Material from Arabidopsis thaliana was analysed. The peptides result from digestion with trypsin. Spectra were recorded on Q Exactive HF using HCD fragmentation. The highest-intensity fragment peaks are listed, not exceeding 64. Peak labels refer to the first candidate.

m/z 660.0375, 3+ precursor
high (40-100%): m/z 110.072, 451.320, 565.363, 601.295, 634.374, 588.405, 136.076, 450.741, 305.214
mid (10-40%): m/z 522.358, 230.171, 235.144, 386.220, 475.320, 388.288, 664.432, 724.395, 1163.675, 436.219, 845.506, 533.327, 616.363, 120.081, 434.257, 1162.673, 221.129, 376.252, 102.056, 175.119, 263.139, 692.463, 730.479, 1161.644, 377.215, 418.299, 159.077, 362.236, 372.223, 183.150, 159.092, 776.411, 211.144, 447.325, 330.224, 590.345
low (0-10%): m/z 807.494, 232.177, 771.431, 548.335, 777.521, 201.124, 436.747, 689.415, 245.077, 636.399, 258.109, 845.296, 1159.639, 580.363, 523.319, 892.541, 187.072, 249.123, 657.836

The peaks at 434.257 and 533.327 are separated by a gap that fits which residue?
Gap 99.070: valine (V), residue mass 99.068.

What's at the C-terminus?
It is lysine (K).

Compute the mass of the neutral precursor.
Neutral mass = 3 × (m/z − 1.00728) = 1977.091 Da.

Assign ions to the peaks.
451.32 = y1 +K(+304.21); 565.36 = y2 +N; 664.43 = y3 +V; 777.52 = y4 +L; 892.54 = y5 +D; 434.26 = b1 +(+304.21)-E; 533.33 = b2 +V; 634.37 = b3 +T; 771.43 = b4 +H; 386.22 = b4²⁺; 450.74 = b5²⁺ +E; 601.30 = b7²⁺ +WD; 657.84 = b8²⁺ +L; 548.34 = y2-NH3; 616.36 = b3-H2O; 377.22 = b4-H2O²⁺; 201.12 = internal VT; 102.06 = immonium E; 110.07 = immonium H; 159.09 = immonium W; 305.21 = tag ion

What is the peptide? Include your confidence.
(+304.21)-EVTHEWDLVNK(+304.21)
Match confidence: confident

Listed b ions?
b1, b2, b3, b4, b5, b7 and b8.

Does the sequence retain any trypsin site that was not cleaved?
Zero missed sites.